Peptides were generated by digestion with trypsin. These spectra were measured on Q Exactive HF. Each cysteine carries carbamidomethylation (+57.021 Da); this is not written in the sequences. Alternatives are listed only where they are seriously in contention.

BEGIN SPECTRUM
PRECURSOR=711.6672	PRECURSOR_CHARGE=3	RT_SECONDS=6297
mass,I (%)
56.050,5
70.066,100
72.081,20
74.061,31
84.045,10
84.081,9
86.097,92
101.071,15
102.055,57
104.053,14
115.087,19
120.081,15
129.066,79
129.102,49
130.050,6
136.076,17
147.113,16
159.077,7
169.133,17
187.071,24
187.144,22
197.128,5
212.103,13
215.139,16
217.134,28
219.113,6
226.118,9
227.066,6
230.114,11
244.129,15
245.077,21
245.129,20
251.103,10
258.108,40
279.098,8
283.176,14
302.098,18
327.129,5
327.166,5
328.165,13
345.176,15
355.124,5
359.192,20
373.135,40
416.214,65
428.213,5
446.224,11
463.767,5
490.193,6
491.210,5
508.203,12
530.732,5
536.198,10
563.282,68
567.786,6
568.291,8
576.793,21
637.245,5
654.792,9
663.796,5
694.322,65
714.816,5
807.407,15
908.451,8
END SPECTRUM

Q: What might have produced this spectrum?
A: AGEDYTDKTPFTIMFGPDK (confidence 0.99)

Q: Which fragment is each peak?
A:
70.066 → immonium P
74.061 → y1++
84.045 → immonium E-H2O
84.081 → immonium K-NH3
86.097 → immonium L/I
101.071 → a2
102.055 → immonium E
104.053 → immonium M
120.081 → immonium F
129.066 → b2
129.102 → y1-H2O
136.076 → immonium Y
147.113 → y1
159.077 → int. GE-CO
187.071 → int. GE
187.144 → int. TI-CO
197.128 → int. TI-H2O
215.139 → int. TI
217.134 → int. PF-CO
227.066 → int. ED-H2O
230.114 → a3
244.129 → y2-H2O
245.077 → int. ED
245.129 → int. PF
251.103 → int. DY-CO
258.108 → b3
279.098 → int. DY
302.098 → int. GED
327.166 → int. TDK-H2O
345.176 → int. TDK
355.124 → b4-H2O
359.192 → y3
373.135 → b4
416.214 → y4
446.224 → int. TDKT
491.210 → b9++
508.203 → a5
530.732 → b10-H2O++
536.198 → b5
563.282 → y5
567.786 → y10-H2O++
568.291 → y10-H2O++ 13C
576.793 → y10++
637.245 → b6
654.792 → b12-H2O++
663.796 → b12++
694.322 → y6
807.407 → y7
908.451 → y8

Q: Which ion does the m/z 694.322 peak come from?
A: m/z 694.322, ion y6, the last 6 residues (MFGPDK), charge 1+.

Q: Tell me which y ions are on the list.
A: y1, y3, y4, y5, y6, y7, y8 and y10.

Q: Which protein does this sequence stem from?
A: Calnexin (CNE1, J9VLH0), residues 147 to 165.

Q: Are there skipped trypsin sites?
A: Cleavage did not occur after K8; the total is 1.